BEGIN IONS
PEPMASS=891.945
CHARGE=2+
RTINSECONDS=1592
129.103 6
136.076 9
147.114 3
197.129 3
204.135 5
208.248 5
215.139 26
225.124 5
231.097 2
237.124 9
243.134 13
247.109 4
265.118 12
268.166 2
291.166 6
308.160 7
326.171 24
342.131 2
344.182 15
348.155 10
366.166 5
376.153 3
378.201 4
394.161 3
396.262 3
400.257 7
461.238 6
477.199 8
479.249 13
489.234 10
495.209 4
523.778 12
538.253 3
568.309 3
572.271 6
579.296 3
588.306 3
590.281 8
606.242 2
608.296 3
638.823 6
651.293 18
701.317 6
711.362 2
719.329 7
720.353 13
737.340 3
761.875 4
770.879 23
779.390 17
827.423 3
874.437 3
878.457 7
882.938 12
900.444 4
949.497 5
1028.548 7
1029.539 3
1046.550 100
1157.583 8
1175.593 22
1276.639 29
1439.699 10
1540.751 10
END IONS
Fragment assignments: 129.10 is y1-H2O, 136.08 is imm Y, 147.11 is y1, 204.14 is y2, 215.14 is a2, 225.12 is b2-H2O, 231.10 is internal TE, 237.12 is internal TY-CO, 243.13 is b2, 247.11 is internal TY-H2O, 265.12 is internal TY, 268.17 is internal PAV, 291.17 is y3, 326.17 is b3-H2O, 344.18 is b3, 348.16 is internal TYT-H2O, 366.17 is internal TYT, 376.15 is internal YTE-H2O, 378.20 is y4, 394.16 is internal YTE, 396.26 is internal PAVK, 461.24 is y5-H2O, 479.25 is y5, 489.23 is b4-H2O, 495.21 is internal TYTE, 523.78 is y11++, 568.31 is internal PAVKGD, 579.30 is y12-H2O++, 588.31 is y12++, 590.28 is b5-H2O, 608.30 is b5, 638.82 is y13++, 651.29 is y7, 719.33 is b6-H2O, 720.35 is y14++, 737.34 is b6, 761.88 is y15-H2O++, 770.88 is y15++, 779.39 is y8, 827.42 is y16++, 878.46 is y9, 882.94 is prec-H2O++, 949.50 is y10, 1028.55 is y11-H2O, 1046.55 is y11, 1157.58 is y12-H2O, 1175.59 is y12, 1276.64 is y13, 1439.70 is y14, 1540.75 is y15
Likeliest peptide: EITYTEPAVKGDTSSGK - confident
Mods: none
Elemental formula: C76H123N19O30
Monoisotopic mass: 1781.8683 Da
Explained intensity: 90%
Cleavages seen: 15 of 16
Measured neutral mass: 1781.875 Da
Stretches of unproven order: G11-D12

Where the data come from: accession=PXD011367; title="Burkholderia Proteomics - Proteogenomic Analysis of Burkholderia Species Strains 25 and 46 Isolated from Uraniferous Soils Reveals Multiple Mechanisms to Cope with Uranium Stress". The sample was taken from Burkholderia sp. H5.7(2011). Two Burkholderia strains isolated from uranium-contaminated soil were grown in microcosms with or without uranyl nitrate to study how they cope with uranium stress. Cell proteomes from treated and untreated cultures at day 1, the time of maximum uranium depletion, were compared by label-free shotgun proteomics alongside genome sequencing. Conditions of this sample: strain: SRS-46; genome: SAMN08567954; material: cells; treatment: uranyl nitrate; dose: 1000 µM uranium; time: 1 day; medium: 4 M medium with 0.04% yeast extract. The protease here was trypsin. Analysis was carried out on Q Exactive.